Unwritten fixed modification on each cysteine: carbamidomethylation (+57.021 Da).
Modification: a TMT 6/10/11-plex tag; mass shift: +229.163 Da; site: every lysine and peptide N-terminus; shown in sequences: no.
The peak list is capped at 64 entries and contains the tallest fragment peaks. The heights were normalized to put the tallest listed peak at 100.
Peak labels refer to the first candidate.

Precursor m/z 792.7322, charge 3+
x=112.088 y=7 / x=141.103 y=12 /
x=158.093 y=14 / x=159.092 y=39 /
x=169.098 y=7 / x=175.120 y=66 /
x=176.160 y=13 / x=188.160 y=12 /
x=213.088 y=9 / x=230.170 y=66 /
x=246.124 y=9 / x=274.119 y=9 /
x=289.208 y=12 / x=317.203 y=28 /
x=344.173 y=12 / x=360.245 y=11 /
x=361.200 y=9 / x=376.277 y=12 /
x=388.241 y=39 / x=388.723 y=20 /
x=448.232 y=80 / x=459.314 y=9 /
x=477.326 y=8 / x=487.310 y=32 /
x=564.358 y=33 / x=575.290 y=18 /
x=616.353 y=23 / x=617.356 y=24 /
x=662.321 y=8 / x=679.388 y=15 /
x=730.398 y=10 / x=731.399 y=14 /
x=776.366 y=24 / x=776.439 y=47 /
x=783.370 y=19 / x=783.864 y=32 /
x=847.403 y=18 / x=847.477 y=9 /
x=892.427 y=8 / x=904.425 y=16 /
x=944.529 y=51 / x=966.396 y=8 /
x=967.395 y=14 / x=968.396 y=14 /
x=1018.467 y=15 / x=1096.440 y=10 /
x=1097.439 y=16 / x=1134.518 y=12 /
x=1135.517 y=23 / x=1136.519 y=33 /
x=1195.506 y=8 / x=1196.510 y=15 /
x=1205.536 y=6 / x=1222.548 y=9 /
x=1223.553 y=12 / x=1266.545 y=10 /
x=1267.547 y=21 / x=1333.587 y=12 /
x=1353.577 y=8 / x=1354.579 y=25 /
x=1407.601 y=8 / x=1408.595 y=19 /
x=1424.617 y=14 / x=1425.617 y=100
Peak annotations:
230.17,whole tag
944.53,y7
776.44,y5
564.36,y3
776.37,b5
388.72,y5^2
575.29,b3
847.40,b6
904.43,b7
1018.47,b8
679.39,y4
1333.59,b12
376.28,y1
847.48,y6
459.31,y2-18
477.33,y2
662.32,b4
Plausible peptides:
1) TEDSNAGNSGGNVPAPDSTK - 90%
Elemental formula: C91[13C]8H160N26[15N]2O39; Monoisotopic mass: 2375.1607 Da; Error: +5.9 ppm; Share of listed intensity explained: 29%; Cleavages seen: 14 of 19; Source protein: Golgin subfamily A member 3 (GOLGA3, Q08378); Residues: 251-270; Residues the ladder does not order: T1-D3, S9-N12

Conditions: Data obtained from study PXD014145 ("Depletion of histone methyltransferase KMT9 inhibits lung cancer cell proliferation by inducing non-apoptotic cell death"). The biological source of the sample is Homo sapiens. Sample conditions: strain: A549; material: cells; time: 3 days after transfection; medium: DMEM with 10% fetal calf serum; mixed conditions: siControl and siKMT9alpha knock-down, 4 replicates each. The digesting enzyme was trypsin. Tandem mass spectra were obtained on Q Exactive by means of HCD fragmentation.